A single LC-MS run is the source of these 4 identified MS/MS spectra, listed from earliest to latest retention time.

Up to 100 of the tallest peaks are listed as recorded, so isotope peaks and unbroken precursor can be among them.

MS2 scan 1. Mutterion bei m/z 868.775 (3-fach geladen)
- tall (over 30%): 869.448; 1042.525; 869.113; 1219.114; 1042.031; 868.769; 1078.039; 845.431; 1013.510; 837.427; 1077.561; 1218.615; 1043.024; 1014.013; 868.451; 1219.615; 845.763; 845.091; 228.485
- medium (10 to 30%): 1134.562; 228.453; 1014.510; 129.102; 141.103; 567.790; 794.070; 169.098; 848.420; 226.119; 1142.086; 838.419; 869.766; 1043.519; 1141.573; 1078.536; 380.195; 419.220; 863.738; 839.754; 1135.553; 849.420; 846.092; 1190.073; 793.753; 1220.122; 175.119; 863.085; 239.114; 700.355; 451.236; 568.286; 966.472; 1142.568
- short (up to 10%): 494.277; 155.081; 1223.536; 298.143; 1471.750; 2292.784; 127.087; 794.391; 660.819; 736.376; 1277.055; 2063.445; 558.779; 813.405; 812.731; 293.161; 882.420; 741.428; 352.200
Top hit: APGPQAGPGPGVRDAAAPAEPQAQHTR (strong, 90%)
Chemical formula: C110H174N38O36
Intensity explained: 61%
Bonds covered: 12 of 26
Observed mass: 2603.303 Da
Peaks accounted for: 127.09 int(PG-CO), 141.10 a2, 155.08 int(PG), 169.10 b2, 175.12 y1, 226.12 b3, 239.11 int(HT), 298.14 int(PAE), 380.20 int(PGPQ), 419.22 y7(2+), 451.24 b5, 558.78 y10-H2O(2+), 567.79 y10(2+), 568.29 y10(2+) M+1, 700.36 b16(2+), 813.41 b10-NH3, 837.43 y7, 845.09 y26(3+), 845.43 y26(3+) M+1, 845.76 y26(3+) M+2, 846.09 y26(3+) M+3, 863.09 prec-NH3(3+), 868.77 prec(3+), 966.47 y8, 1013.51 y20(2+), 1014.01 y20(2+) M+1, 1014.51 y20(2+) M+2, 1042.03 y21(2+), 1042.53 y21(2+) M+1, 1043.02 y21(2+) M+2, 1043.52 y21(2+) M+3, 1077.56 y22(2+), 1134.56 y10, 1141.57 y23(2+), 1218.62 y25(2+), 1219.11 y25(2+) M+1, 1219.62 y25(2+) M+2, 1220.12 y25(2+) M+3

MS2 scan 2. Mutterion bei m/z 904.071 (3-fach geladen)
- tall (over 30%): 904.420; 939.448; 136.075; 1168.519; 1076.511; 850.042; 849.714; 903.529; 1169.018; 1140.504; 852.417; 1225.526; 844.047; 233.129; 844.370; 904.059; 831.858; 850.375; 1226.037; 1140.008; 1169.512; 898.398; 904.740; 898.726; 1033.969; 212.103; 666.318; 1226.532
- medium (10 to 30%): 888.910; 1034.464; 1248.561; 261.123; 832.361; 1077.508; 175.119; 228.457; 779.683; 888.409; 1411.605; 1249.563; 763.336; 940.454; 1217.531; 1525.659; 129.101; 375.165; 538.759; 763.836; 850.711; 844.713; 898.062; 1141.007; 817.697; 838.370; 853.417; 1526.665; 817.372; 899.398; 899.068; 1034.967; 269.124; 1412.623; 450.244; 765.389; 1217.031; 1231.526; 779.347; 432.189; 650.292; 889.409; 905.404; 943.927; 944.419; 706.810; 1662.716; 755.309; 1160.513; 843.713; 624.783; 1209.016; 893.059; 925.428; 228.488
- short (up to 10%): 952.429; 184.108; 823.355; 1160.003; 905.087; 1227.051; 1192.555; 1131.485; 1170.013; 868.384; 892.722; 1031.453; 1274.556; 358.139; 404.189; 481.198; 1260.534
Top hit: YPNGPDYQLHNYGDHSSVSEQFR (very strong, 99%)
Chemical formula: C119H164N34O40
Intensity explained: 74%
Bonds covered: 18 of 22
Observed mass: 2709.191 Da
Peaks accounted for: 136.08 Imm-Y, 175.12 y1, 184.11 int(PN-CO), 212.10 int(PN), 233.13 a2, 261.12 b2, 269.12 int(PNG), 358.14 b3-NH3, 375.17 b3, 432.19 b4, 450.24 y3, 538.76 y9(2+), 624.78 y11(2+), 650.29 b11(2+), 666.32 y5, 763.34 y13(2+), 763.84 y13(2+) M+1, 765.39 y6, 779.35 y20(3+), 779.68 y20(3+) M+1, 823.36 y14-NH3(2+), 831.86 y14(2+), 832.36 y14(2+) M+1, 849.71 y22(3+), 850.04 y22(3+) M+1, 850.38 y22(3+) M+2, 850.71 y22(3+) M+3, 852.42 y7, 853.42 y7 M+1, 888.41 y15(2+), 888.91 y15(2+) M+1, 889.41 y15(2+) M+2, 898.06 prec-H2O(3+), 898.40 prec-NH3(3+), 898.73 prec-NH3(3+) M+1, 899.07 prec-NH3(3+) M+2, 899.40 prec-NH3(3+) M+3, 939.45 y8, 940.45 y8 M+1, 943.93 y16-NH3(2+), 952.43 y16(2+), 1031.45 b9-NH3, 1033.97 y17(2+), 1034.46 y17(2+) M+1, 1034.97 y17(2+) M+2, 1076.51 y9, 1077.51 y9 M+1, 1131.49 y19-NH3(2+), 1140.01 y19(2+), 1140.50 y19(2+) M+1, 1141.01 y19(2+) M+2, 1160.00 y20-NH3(2+), 1160.51 y20-NH3(2+) M+1, 1168.52 y20(2+), 1169.02 y20(2+) M+1, 1169.51 y20(2+) M+2, 1170.01 y20(2+) M+3, 1217.03 y21-NH3(2+), 1217.53 y21-NH3(2+) M+1, 1225.53 y21(2+), 1226.04 y21(2+) M+1, 1226.53 y21(2+) M+2, 1231.53 y11-NH3, 1248.56 y11, 1249.56 y11 M+1, 1411.61 y12, 1525.66 y13, 1526.67 y13 M+1, 1662.72 y14

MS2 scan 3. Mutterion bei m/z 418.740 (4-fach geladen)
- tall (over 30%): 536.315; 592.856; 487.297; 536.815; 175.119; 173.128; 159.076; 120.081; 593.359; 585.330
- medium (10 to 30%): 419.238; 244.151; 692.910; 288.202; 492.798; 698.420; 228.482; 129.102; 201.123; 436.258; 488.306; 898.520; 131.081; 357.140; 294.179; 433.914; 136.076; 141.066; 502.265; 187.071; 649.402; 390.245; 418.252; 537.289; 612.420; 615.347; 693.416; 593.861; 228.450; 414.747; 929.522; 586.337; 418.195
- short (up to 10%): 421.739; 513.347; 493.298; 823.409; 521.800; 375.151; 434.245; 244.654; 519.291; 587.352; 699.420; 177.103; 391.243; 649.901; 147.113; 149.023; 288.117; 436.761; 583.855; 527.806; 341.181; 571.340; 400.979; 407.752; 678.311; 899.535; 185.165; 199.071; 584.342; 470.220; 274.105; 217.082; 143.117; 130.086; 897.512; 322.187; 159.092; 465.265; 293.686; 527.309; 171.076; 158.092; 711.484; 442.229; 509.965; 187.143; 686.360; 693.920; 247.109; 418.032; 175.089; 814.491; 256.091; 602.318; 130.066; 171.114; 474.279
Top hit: TGESILSLLRDPSKR (very strong, 99%)
Chemical formula: C71H126N22O24
Intensity explained: 56%
Bonds covered: 11 of 14
Observed mass: 1670.931 Da
Peaks accounted for: 131.08 a2, 141.07 b2-H2O, 158.09 y1-NH3, 159.08 b2, 173.13 int(SI-CO), 175.12 y1, 187.07 int(GE), 199.07 int(ES-H2O), 201.12 int(SI), 217.08 int(ES), 244.15 y4(2+), 244.65 y4(2+) M+1, 288.12 b3, 357.14 b4-H2O, 375.15 b4, 390.25 y3, 436.26 y7(2+), 436.76 y7(2+) M+1, 470.22 b5-H2O, 487.30 y4, 492.80 y8(2+), 493.30 y8(2+) M+1, 527.31 b10-NH3(2+), 527.81 y9-NH3(2+), 536.32 y9(2+), 536.82 y9(2+) M+1, 583.86 y10-H2O(2+), 584.34 y10-NH3(2+), 592.86 y10(2+), 593.36 y10(2+) M+1, 593.86 y10(2+) M+2, 602.32 y5, 649.40 y11(2+), 649.90 y11(2+) M+1, 692.91 y12(2+), 693.42 y12(2+) M+1, 693.92 y12(2+) M+2

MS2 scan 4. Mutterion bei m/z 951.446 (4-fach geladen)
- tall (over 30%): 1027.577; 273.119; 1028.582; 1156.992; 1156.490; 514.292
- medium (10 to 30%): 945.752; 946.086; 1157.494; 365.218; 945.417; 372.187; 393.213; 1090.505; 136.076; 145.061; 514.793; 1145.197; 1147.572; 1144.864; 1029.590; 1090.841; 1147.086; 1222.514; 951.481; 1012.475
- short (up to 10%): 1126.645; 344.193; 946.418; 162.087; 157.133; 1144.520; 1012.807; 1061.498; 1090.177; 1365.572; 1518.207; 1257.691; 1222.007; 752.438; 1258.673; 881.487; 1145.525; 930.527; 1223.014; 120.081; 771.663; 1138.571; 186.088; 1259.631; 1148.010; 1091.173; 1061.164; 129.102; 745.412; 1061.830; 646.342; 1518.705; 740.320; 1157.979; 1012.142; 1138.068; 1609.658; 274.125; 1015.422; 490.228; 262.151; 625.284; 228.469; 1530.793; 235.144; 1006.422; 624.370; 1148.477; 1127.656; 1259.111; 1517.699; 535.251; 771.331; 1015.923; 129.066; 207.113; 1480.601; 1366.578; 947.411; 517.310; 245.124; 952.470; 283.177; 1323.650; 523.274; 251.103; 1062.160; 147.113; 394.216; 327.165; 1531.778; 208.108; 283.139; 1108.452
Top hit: SGQVYSFGCNDEGALGRDTSVEGSEMVPGKVELQEK (strong, 90%)
Chemical formula: C159H252N44O60S2
Intensity explained: 64%
Bonds covered: 15 of 35
Observed mass: 3801.755 Da
Peaks accounted for: 120.08 Imm-F, 129.07 int(GA), 129.10 y1-H2O, 136.08 Imm-Y, 145.06 b2, 147.11 y1, 186.09 int(GQ), 245.12 a3, 251.10 int(YS), 273.12 b3, 274.13 b3 M+1, 283.18 int(PGK), 344.19 a4, 372.19 b4, 514.29 y9(2+), 514.79 y9(2+) M+1, 535.25 b5, 624.37 int(PGKVEL), 646.34 y5, 745.41 y6, 930.53 y8, 1012.14 y29(3+), 1012.48 y29(3+) M+1, 1012.81 y29(3+) M+2, 1027.58 y9, 1028.58 y9 M+1, 1029.59 y9 M+2, 1061.16 y30(3+), 1061.50 y30(3+) M+1, 1061.83 y30(3+) M+2, 1062.16 y30(3+) M+3, 1090.18 y31(3+), 1090.51 y31(3+) M+1, 1090.84 y31(3+) M+2, 1091.17 y31(3+) M+3, 1126.65 y10, 1127.66 y10 M+1, 1138.07 y21(2+), 1138.57 y21(2+) M+1, 1144.52 y32(3+), 1144.86 y32(3+) M+1, 1145.20 y32(3+) M+2, 1145.53 y32(3+) M+3, 1156.49 b23-H2O(2+), 1156.99 b23-H2O(2+) M+1, 1157.49 b23-H2O(2+) M+2, 1257.69 y11, 1517.70 y29(2+), 1518.21 y29(2+) M+1, 1518.71 y29(2+) M+2, 1530.79 y14

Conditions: The analysed material came from Homo sapiens. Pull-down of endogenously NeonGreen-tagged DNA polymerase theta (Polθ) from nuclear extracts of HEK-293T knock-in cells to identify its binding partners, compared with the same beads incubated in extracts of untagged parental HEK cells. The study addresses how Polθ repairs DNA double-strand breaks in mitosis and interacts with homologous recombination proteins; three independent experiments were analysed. The sample: strain: HEK-293T; material: nuclear extract; extract: mNeonGreen-Trap immunoprecipitation. Peptides were produced with trypsin as the protease. Data were collected with HCD fragmentation on Orbitrap Exploris 480.